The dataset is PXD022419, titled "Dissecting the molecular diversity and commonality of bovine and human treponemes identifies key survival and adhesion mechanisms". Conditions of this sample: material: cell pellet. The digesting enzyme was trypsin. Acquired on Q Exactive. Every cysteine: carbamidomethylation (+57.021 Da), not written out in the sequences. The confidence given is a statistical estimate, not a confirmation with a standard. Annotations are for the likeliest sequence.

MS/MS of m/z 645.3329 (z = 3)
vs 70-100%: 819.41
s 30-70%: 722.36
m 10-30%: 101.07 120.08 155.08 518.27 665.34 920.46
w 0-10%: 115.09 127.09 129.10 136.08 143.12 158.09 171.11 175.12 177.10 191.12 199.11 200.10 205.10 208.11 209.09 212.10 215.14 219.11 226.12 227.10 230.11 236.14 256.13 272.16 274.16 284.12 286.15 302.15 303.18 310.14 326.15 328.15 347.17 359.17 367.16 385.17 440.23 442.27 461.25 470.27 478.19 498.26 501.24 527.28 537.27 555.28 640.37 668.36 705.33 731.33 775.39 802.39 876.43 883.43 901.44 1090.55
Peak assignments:
175.12  y1 +R
303.18  y2 +Q
461.25  y4 +GT
518.27  y5 +G
665.34  y6 +F
722.36  y7 +G
819.41  y8 +P
920.46  y9 +T
219.11  b2 +FA
347.17  b3 +Q
731.33  b7
901.44  b9 +LG
158.09  y1-NH3
286.15  y2-NH3
501.24  y5-NH3
705.33  y7-NH3
802.39  y8-NH3
537.27  y11-NH3(2+)
883.43  b9-H2O
191.12  a2
127.09  internal PG-CO
143.12  internal GL-CO
155.08  internal PG
171.11  internal GL
177.10  internal GF-CO
199.11  internal TP
200.10  internal AQ
205.10  internal GF
209.09  internal PE-H2O
212.10  internal TQ-H2O
215.14  internal IT
226.12  internal QP
227.10  internal PE
230.11  internal TQ
256.13  internal TPG
272.16  internal TGL
302.15  internal PGF
310.14  internal PET-H2O
328.15  internal PET
359.17  internal PGFG
385.17  internal PETG
498.26  internal PETGL
555.28  internal PETGLG
120.08  immonium F
First choice: FAQPETGLGITPGFGGTQR (confidence 99%)
Modifications: none
Theoretical neutral mass: 1932.9694 Da
Mass error: +3.9 ppm
Share of listed intensity explained: 87%
Measured neutral mass: 1932.977 Da
Residues the ladder does not order: F1-A2, P4-G7, L8-G9, G16-T17